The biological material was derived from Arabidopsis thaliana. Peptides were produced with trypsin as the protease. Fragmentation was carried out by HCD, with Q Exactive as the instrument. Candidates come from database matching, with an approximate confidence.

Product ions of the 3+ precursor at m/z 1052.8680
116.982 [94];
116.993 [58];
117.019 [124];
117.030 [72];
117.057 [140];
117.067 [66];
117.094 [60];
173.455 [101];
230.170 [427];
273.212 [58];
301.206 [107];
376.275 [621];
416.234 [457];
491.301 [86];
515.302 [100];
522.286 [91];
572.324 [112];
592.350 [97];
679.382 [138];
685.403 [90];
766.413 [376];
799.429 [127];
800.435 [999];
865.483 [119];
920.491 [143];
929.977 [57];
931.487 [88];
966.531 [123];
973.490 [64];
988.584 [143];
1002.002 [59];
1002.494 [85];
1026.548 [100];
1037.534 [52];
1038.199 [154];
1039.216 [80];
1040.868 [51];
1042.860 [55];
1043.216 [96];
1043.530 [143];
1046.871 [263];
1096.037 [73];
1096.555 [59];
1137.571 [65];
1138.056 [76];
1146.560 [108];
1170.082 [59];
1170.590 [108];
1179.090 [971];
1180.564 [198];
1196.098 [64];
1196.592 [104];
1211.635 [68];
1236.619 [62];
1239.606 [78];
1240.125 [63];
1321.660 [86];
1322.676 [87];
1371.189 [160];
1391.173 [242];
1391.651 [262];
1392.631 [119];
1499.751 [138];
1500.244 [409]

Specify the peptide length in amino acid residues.
Residues: 28.

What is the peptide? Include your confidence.
1) (+229.16)-ADVGIDSRPIGASESSSSGTSTVSSTDK(+229.16)	0.99

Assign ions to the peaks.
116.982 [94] [?];
116.993 [58] [?];
117.019 [124] [?];
117.030 [72] [?];
117.057 [140] [?];
117.067 [66] [?];
117.094 [60] [?];
173.455 [101] [?];
230.170 [427] [tag ion];
273.212 [58] [a1];
301.206 [107] [b1];
376.275 [621] [y1];
416.234 [457] [b2];
491.301 [86] [y2];
515.302 [100] [b3];
522.286 [91] [b8^2];
572.324 [112] [b4];
592.350 [97] [y3];
679.382 [138] [y4];
685.403 [90] [b5];
766.413 [376] [y5];
799.429 [127] [b14^2];
800.435 [999] [b6];
865.483 [119] [y6];
920.491 [143] [?];
929.977 [57] [b17^2];
931.487 [88] [?];
966.531 [123] [y7];
973.490 [64] [b18^2];
988.584 [143] [?];
1002.002 [59] [b19^2];
1002.494 [85] [?];
1026.548 [100] [b8-NH3];
1037.534 [52] [?];
1038.199 [154] [?];
1039.216 [80] [?];
1040.868 [51] [?];
1042.860 [55] [?];
1043.216 [96] [?];
1043.530 [143] [b20-H2O^2];
1046.871 [263] [precursor-H2O^3];
1096.037 [73] [b21^2];
1096.555 [59] [?];
1137.571 [65] [y9-NH3];
1138.056 [76] [b22-NH3^2];
1146.560 [108] [b22^2];
1170.082 [59] [y22-H2O^2];
1170.590 [108] [y22-NH3^2];
1179.090 [971] [y22^2];
1180.564 [198] [?];
1196.098 [64] [b23^2];
1196.592 [104] [b23^2 13C];
1211.635 [68] [y10];
1236.619 [62] [y23^2];
1239.606 [78] [b24^2];
1240.125 [63] [?];
1321.660 [86] [y25^2];
1322.676 [87] [?];
1371.189 [160] [y26^2];
1391.173 [242] [b27^2];
1391.651 [262] [?];
1392.631 [119] [?];
1499.751 [138] [?];
1500.244 [409] [?]

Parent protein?
Iron-sulfur cluster assembly SufBD family protein ABCI8, chloroplastic (ABCI8, Q9ZS97), residues 53 to 80 (shared; other genes: 1).

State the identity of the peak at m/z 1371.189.
Assignment for m/z 1371.189: y26^2, i.e. the last 26 residues (VGIDSRPIGASESSSSGTSTVSSTDK), charge 2+.

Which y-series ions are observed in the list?
y1, y2, y3, y4, y5, y6, y7, y10, y22, y23, y25 and y26.

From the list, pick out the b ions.
b1, b2, b3, b4, b5, b6, b8, b14, b17, b18, b19, b21, b22, b23, b24 and b27.